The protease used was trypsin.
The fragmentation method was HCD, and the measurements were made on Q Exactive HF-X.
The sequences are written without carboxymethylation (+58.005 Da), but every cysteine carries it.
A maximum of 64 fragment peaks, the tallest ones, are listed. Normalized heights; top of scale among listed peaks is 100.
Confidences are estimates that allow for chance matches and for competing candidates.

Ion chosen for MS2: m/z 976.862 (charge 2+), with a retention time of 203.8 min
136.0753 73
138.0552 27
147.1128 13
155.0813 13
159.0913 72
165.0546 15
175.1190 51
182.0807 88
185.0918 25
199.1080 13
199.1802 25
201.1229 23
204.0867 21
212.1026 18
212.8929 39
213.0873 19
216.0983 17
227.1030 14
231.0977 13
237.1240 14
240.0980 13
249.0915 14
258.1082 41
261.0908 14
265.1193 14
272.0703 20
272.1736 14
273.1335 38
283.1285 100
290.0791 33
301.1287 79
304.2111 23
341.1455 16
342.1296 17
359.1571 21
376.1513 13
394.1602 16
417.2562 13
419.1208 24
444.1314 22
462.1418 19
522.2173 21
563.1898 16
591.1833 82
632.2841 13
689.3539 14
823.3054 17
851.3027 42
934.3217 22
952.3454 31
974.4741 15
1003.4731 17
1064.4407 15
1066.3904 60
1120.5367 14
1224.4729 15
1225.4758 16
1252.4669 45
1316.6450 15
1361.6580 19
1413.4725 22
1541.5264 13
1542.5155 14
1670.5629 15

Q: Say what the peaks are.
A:
- y1 +Y, 182.0807
- y2 +T, 283.1285
- b2 +HY, 301.1287
- b3 +C, 462.1418
- b4 +E, 591.1833
- b6 +PY, 851.3027
- b7 +T, 952.3454
- b8 +N, 1066.3904
- b9 +W, 1252.4669
- b10 +C, 1413.4725
- b11 +Q, 1541.5264
- b12 +E, 1670.5629
- y2-H2O, 265.1193
- y3-H2O, 394.1602
- y4-H2O, 522.2173
- b3-H2O, 444.1314
- b7-H2O, 934.3217
- a2, 273.1335
- a4, 563.1898
- a6, 823.3054
- a9, 1224.4729
- internal EP-CO, 199.1080
- internal ET-H2O, 213.0873
- internal TN, 216.0983
- internal EP, 227.1030
- internal ET, 231.0977
- internal QE-H2O, 240.0980
- internal QE, 258.1082
- internal CQ, 290.0791
- internal QET-H2O, 341.1455
- internal QET, 359.1571
- internal CQE, 419.1208
- imm(Y), 136.0753
- imm(W), 159.0913
- a9+i, 1225.4758

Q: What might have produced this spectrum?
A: HYCEPYTNWCQETY [99%]

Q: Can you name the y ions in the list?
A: y1 and y2.

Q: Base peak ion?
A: For m/z 283.1285, the assignment is y2: the last 2 residues (TY), charge 1+.